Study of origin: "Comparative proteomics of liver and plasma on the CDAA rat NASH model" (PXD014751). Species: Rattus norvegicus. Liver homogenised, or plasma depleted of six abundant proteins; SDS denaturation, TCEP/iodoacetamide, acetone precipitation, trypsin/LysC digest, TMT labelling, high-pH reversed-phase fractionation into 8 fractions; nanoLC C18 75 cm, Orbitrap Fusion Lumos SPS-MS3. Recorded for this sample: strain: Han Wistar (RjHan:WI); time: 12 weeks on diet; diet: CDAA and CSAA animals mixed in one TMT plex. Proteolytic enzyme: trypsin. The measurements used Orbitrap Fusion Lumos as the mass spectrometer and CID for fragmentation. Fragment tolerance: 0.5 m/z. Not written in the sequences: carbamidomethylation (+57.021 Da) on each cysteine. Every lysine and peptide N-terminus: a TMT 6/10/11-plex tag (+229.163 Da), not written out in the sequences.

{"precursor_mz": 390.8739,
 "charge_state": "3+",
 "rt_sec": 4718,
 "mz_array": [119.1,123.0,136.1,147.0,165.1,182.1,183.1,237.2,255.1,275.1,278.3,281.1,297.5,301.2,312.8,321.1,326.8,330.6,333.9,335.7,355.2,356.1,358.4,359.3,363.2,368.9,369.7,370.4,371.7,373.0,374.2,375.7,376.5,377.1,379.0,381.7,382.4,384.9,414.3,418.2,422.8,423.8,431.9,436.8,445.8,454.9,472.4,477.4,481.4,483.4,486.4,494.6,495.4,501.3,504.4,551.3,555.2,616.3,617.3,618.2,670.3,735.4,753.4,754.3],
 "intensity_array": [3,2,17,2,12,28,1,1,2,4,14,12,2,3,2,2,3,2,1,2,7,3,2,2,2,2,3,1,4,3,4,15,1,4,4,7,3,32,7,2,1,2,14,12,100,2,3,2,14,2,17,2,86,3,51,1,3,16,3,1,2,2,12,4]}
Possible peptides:
1. ALSDHHVY: 0.99
Precursor neutral mass: 1169.600 Da; Specificity: one end was not made by the enzyme; Residues the ladder does not order: none
Annotation:
| m/z | ion |
|---|---|
| 136.1 | imm. Y |
| 165.1 | y1-NH3 |
| 182.1 | y1 |
| 278.3 | y4++ |
| 281.1 | y2 |
| 301.2 | b1 |
| 335.7 | y5++ |
| 377.1 | b5++ |
| 384.9 | prec-H2O+++ |
| 414.3 | b2 |
| 436.8 | b6-H2O++ |
| 445.8 | b6++ |
| 483.4 | b3-H2O |
| 486.4 | b7-H2O++ |
| 495.4 | b7++ |
| 501.3 | b3 |
| 555.2 | y4 |
| 616.3 | b4 |
| 617.3 | b4 isotope |
| 753.4 | b5 |
| 754.3 | b5 isotope |